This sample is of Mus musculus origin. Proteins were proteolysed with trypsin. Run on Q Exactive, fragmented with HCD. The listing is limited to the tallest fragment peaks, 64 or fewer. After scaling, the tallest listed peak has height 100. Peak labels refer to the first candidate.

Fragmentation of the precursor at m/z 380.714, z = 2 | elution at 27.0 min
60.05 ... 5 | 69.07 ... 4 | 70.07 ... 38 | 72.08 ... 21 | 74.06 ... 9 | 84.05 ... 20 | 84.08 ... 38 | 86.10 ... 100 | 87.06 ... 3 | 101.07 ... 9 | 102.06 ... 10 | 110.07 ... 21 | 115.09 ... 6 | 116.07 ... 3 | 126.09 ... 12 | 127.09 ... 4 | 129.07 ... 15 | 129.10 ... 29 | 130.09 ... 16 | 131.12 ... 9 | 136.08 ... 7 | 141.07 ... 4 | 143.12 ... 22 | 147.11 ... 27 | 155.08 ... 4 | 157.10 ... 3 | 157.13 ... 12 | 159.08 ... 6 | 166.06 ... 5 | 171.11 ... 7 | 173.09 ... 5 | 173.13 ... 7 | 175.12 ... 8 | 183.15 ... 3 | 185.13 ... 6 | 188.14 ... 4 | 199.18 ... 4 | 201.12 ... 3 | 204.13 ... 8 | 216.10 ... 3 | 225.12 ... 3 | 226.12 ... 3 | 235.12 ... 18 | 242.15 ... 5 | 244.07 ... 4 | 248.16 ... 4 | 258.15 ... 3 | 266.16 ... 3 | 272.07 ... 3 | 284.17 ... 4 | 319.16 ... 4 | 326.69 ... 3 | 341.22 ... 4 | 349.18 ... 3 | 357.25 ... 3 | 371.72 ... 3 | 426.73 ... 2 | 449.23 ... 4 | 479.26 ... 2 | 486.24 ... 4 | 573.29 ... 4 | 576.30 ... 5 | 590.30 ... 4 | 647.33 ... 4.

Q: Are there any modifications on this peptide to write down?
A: No reportable modification.

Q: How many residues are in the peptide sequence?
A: 8 residues.

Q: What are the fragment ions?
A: imm L/I = 86.10, imm K-NH3 = 84.08, y1-H2O = 129.10, y1 = 147.11, imm V = 72.08, y1-NH3 = 130.09, a2 = 157.13, y2 = 204.13, b2 = 185.13, y6 = 576.30, imm S = 60.05, y3 = 319.16, y7 = 647.33, internal-SAV = 258.15

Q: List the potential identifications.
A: IASAVDGK
Confidence: good

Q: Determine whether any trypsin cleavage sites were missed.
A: Missed sites: 0.